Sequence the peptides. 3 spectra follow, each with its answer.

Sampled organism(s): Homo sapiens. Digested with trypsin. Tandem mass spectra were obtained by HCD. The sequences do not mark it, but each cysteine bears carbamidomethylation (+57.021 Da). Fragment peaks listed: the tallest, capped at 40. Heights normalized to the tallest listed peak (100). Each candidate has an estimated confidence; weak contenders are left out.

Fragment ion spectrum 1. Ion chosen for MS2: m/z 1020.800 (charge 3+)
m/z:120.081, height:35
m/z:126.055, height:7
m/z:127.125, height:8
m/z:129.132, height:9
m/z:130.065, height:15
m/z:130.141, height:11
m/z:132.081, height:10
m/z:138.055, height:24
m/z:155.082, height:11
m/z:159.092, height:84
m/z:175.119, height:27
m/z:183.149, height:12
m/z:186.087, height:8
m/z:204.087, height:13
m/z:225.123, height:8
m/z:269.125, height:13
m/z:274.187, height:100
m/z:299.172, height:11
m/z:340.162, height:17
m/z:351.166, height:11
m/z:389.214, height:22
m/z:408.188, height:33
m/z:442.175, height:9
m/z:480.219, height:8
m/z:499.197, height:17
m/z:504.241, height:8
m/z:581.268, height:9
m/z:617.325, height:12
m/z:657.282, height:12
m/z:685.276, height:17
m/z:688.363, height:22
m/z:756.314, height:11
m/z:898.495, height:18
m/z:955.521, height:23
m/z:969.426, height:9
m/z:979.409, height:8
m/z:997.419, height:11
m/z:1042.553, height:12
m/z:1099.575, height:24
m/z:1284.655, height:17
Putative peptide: (ac)-QLGCGWAMSAPGNAWFGQGSGPIALDDVR
Assignment confidence: 0.90
Alternatives: n/a
Modified residues: acetylation on the N-terminus
Molecular formula: C134H198N38O41S2
Residues the ladder does not order: Q1-F16, G17-Q18, P22-I23
Explained peaks: Imm-F at 120.081 | int PG at 155.082 | Imm-W at 159.092 | y1 at 175.119 | int NA at 186.087 | int PGN at 269.125 | y2 at 274.187 | int APGN at 340.162 | y3 at 389.214 | y4 at 504.241 | y5 at 617.325 | y6 at 688.363 | y8 at 898.495 | y9 at 955.521 | y10 at 1042.553 | y11 at 1099.575 | y13 at 1284.655

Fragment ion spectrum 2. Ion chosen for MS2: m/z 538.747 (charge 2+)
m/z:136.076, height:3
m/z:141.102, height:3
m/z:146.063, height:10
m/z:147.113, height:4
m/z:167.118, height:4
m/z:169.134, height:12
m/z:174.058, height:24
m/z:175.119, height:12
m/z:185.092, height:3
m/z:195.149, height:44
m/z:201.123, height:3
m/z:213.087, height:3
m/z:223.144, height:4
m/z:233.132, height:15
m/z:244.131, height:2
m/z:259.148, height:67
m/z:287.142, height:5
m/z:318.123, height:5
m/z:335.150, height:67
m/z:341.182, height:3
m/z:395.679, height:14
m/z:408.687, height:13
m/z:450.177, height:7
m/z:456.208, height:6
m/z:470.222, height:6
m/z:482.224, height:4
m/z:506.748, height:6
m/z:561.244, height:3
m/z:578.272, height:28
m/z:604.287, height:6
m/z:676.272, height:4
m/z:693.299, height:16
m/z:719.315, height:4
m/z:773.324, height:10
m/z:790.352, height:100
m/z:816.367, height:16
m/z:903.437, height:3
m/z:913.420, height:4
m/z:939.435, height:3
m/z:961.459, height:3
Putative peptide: (ac)-MLPDKDCR
Assignment confidence: 0.99
Alternatives: n/a
Modified residues: acetylation on the N-terminus
Molecular formula: C43H73N13O15S2
Residues the ladder does not order: none
Explained peaks: a1 at 146.063 | b1 at 174.058 | y1 at 175.119 | int PD-CO at 185.092 | int PD at 213.087 | int DK at 244.131 | a2 at 259.148 | b2 at 287.142 | y2-NH3 at 318.123 | y2 at 335.150 | int PDK at 341.182 | y6^2 at 395.679 | y3 at 450.177 | int PDKD at 456.208 | y4-NH3 at 561.244 | y4 at 578.272 | y5-NH3 at 676.272 | y5 at 693.299 | y6-NH3 at 773.324 | y6 at 790.352 | y7 at 903.437

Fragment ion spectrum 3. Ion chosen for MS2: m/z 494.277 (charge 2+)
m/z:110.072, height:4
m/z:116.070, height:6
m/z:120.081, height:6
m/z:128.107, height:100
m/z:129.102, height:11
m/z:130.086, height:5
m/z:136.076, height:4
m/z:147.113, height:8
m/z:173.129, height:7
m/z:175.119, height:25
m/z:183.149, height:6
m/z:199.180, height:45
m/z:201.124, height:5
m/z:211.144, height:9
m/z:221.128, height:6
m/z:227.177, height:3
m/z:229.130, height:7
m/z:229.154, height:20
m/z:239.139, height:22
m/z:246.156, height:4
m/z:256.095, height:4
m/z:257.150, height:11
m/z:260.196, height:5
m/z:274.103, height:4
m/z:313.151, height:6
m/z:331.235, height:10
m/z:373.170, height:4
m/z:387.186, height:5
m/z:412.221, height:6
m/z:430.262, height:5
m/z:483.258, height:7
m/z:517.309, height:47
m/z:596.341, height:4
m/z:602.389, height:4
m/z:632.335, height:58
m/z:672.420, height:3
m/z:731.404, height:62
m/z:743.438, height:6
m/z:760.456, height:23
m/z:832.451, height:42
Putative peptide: (ac)-LTVDSAIAR
Assignment confidence: 0.99
Alternatives: n/a
Modified residues: acetylation on the N-terminus
Molecular formula: C42H74N12O15
Residues the ladder does not order: S5-I7
Explained peaks: a1 at 128.107 | int TV-CO at 173.129 | y1 at 175.119 | int TV at 201.124 | y2-NH3 at 229.130 | a2 at 229.154 | b2-H2O at 239.139 | y2 at 246.156 | int DSA-H2O at 256.095 | b2 at 257.150 | int DSA at 274.103 | int VDSA at 373.170 | int DSAI at 387.186 | y5 at 517.309 | y6 at 632.335 | y7 at 731.404 | y8 at 832.451